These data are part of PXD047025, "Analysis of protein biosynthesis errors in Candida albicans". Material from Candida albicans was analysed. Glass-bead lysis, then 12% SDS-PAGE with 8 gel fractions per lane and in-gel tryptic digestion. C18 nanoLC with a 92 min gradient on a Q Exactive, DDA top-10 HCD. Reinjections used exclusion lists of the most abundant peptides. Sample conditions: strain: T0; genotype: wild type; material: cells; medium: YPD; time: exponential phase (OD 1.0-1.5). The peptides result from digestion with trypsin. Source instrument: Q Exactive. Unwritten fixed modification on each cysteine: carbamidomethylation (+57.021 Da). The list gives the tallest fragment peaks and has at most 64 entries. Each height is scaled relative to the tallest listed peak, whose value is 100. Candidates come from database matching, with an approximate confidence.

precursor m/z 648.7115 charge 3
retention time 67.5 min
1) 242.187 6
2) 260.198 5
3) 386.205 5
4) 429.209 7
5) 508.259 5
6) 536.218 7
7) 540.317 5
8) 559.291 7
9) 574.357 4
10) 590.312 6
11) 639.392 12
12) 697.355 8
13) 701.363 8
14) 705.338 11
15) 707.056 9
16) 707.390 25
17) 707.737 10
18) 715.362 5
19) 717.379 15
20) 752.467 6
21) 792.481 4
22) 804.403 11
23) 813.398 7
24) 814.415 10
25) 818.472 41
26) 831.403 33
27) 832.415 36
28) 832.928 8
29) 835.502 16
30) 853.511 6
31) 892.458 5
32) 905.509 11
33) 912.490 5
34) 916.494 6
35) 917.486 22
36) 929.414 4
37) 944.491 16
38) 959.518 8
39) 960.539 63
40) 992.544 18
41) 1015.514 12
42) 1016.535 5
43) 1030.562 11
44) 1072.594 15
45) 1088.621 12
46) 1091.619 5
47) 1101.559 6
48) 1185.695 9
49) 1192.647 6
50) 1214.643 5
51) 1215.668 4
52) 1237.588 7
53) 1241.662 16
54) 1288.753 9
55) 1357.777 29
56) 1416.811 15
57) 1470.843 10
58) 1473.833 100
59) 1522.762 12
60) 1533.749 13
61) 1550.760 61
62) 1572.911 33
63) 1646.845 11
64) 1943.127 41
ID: KISPNVLTVSSPFSILNK - 90%
Elemental formula: C89H150N22O26; Monoisotopic mass: 1943.1092 Da; Bonds covered: 9 of 17; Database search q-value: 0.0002; Protein: Metallo-beta-lactamase domain-containing protein (CAALFM_C503740WA, A0A1D8PNS9); Location: 13-30
Peak assignments:
1) 242.187 6 (b(2))
2) 260.198 5 (none)
3) 386.205 5 (none)
4) 429.209 7 (none)
5) 508.259 5 (none)
6) 536.218 7 (none)
7) 540.317 5 (b(5))
8) 559.291 7 (none)
9) 574.357 4 (y(5))
10) 590.312 6 (none)
11) 639.392 12 (b(6))
12) 697.355 8 (none)
13) 701.363 8 (none)
14) 705.338 11 (none)
15) 707.056 9 (none)
16) 707.390 25 (none)
17) 707.737 10 (none)
18) 715.362 5 (none)
19) 717.379 15 (none)
20) 752.467 6 (b(7))
21) 792.481 4 (none)
22) 804.403 11 (none)
23) 813.398 7 (none)
24) 814.415 10 (none)
25) 818.472 41 (y(7))
26) 831.403 33 (none)
27) 832.415 36 (none)
28) 832.928 8 (none)
29) 835.502 16 (b(8)-H2O)
30) 853.511 6 (b(8))
31) 892.458 5 (none)
32) 905.509 11 (y(8))
33) 912.490 5 (none)
34) 916.494 6 (none)
35) 917.486 22 (none)
36) 929.414 4 (none)
37) 944.491 16 (none)
38) 959.518 8 (none)
39) 960.539 63 (none)
40) 992.544 18 (y(9))
41) 1015.514 12 (none)
42) 1016.535 5 (none)
43) 1030.562 11 (none)
44) 1072.594 15 (none)
45) 1088.621 12 (none)
46) 1091.619 5 (y(10))
47) 1101.559 6 (none)
48) 1185.695 9 (none)
49) 1192.647 6 (y(11))
50) 1214.643 5 (none)
51) 1215.668 4 (none)
52) 1237.588 7 (none)
53) 1241.662 16 (none)
54) 1288.753 9 (none)
55) 1357.777 29 (none)
56) 1416.811 15 (none)
57) 1470.843 10 (none)
58) 1473.833 100 (none)
59) 1522.762 12 (none)
60) 1533.749 13 (none)
61) 1550.760 61 (none)
62) 1572.911 33 (none)
63) 1646.845 11 (none)
64) 1943.127 41 (none)
Likely co-fragmented peptide: NAKDFKDKANVDGFLVGGASLKPEFVDIIK (5+), giving 260.20 y(2), 429.21 b(4), 960.54 y(8), 1288.75 y(11), 1416.81 y(13), 1473.83 y(14), 1550.76 b(14), 1572.91 y(15)